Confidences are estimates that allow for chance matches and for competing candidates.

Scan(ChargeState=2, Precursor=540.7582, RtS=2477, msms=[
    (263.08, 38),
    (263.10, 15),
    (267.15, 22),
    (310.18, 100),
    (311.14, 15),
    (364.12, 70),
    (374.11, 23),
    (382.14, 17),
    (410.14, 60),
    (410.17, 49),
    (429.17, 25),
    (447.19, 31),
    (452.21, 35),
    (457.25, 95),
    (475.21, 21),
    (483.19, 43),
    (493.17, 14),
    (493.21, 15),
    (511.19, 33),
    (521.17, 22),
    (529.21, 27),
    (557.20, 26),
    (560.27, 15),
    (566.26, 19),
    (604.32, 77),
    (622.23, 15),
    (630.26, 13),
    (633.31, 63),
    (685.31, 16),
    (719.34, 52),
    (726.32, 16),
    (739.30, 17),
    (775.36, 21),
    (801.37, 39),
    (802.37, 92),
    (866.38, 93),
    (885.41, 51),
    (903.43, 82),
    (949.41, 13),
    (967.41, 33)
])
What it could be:
1. LTM[+15.9949]DFFYK	high, 99%
PTMs: oxidation on M3; Calculated monoisotopic mass: 1079.4998 Da; Error: +1.9 ppm; Bonds covered: 5 of 7; Precursor neutral mass: 1079.502 Da; Residues the ladder does not order: L1-T2, Y7-K8
Fragment assignments: 310.18 y2; 457.25 y3; 604.32 y4; 719.34 y5; 866.38 y6; 802.37 y6-CH4SO; 903.43 y7-CH4SO; 949.41 y7-H2O; 475.21 y7-H2O 2+; 560.27 b5-CH4SO; 364.12 internal TM[+15.9949]D; 410.17 internal DFF; 511.19 internal TM[+15.9949]DF

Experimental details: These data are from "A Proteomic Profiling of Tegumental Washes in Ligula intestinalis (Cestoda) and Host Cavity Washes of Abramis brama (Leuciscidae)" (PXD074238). Recorded for this sample: extract: PBS wash with protease inhibitors. Digested with trypsin. Spectra were acquired on timsTOF Pro.